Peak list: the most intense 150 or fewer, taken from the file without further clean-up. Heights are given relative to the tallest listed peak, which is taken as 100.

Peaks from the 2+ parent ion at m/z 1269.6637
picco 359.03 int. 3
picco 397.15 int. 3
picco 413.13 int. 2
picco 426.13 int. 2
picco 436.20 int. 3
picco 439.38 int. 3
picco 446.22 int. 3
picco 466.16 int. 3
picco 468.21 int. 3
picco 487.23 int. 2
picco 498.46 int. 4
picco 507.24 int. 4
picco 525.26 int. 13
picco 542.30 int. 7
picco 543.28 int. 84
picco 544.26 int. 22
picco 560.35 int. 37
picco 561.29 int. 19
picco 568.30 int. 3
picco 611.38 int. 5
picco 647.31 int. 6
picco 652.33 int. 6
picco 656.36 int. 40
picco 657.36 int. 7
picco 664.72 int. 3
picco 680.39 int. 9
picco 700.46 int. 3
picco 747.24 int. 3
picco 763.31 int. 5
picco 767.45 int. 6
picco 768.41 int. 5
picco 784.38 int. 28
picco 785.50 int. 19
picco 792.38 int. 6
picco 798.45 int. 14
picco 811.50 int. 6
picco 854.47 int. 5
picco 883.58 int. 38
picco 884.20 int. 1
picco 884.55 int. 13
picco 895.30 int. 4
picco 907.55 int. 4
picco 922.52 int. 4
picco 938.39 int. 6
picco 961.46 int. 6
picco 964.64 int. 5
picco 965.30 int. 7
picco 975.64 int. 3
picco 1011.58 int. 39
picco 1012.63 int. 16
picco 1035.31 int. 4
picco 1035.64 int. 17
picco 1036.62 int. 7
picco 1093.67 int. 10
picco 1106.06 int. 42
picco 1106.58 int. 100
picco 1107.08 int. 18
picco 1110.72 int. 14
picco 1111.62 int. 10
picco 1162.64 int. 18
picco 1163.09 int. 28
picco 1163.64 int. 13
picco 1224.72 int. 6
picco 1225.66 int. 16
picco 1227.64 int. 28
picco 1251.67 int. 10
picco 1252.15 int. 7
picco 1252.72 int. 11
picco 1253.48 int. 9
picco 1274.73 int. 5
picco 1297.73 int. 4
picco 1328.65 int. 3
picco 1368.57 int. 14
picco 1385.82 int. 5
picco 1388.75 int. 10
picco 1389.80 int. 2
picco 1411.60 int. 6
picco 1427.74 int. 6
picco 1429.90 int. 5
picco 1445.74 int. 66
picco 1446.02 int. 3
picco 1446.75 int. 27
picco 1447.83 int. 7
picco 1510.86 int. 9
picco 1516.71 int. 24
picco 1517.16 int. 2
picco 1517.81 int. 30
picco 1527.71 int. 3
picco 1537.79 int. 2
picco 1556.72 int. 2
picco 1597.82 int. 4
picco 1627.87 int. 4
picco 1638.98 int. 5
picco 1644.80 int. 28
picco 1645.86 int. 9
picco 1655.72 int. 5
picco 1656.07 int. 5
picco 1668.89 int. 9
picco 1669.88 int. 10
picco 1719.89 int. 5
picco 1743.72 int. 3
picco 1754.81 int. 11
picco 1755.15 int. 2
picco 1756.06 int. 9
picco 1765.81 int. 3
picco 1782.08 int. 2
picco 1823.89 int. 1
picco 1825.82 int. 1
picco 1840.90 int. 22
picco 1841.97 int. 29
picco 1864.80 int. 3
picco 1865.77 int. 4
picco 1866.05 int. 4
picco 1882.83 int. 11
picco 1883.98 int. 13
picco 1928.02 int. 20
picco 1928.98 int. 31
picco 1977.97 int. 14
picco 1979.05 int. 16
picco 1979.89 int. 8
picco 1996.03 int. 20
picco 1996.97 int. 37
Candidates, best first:
#1 LTLPADSPVQAGDYVQVQIPSPSR (firm)
Formula: C112H180N30O37
Error: +0.1 ppm
Cleavages seen: 15 of 23
Order not fixed by the main ion series: L1-T2, P4-D6, P8-V9, D13-Y14, S21-R24
Ions assigned: y4 446.22, y5 543.28, y6 656.36, y7 784.38, y8 883.58, y9 1011.58, y10 1110.72, y12 1388.75, y13 1445.74, y14 1516.71, y15 1644.80, y17 1840.90, y18 1928.02, y18²⁺ 964.64, y21²⁺ 1106.06, y22²⁺ 1163.09, b6 611.38, b11 1093.67, b15 1527.71, b16 1655.72, b17 1754.81, b18 1882.83, b19 1996.03, y5-H2O 525.26, y13-H2O 1427.74, y17-NH3 1823.89, b7-H2O 680.39, b14-NH3 1411.60, b18-NH3 1866.05, b19-H2O 1977.97, a5 468.21, y5 M+1 544.26, y6 M+1 657.36, y9 M+1 1012.63, y10 M+1 1111.62, y12 M+1 1389.80, y15 M+1 1645.86, y17 M+1 1841.97, b18 M+1 1883.98, b19-H2O M+1 1979.05

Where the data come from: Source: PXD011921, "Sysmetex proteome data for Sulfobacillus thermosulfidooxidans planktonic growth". Sample conditions: organism: Sulfobacillus thermosulfidooxidans; strain: DSM 9293; genome: GCF_900176145.1; material: planktonic cells. The digesting enzyme was trypsin. MS instrument: LTQ Orbitrap Elite. Fragment m/z values are accurate only to about 0.5.